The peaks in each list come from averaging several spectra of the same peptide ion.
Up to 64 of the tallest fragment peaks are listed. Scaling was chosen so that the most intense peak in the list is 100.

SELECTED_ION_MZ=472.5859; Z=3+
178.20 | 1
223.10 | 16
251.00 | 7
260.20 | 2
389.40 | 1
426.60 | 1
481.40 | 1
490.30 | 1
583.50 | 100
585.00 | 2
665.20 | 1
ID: SYWQIHLNNIK (firm)
Theoretical neutral mass: 1414.7357 Da; Backbone bonds with an ion: 1 of 10
Assigned peaks: 583.50 [y9^2], 251.00 [b2], 223.10 [a2]

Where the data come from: The sample derives from Gallus gallus. These are CID spectra. Fragment m/z values are accurate only to about 0.5.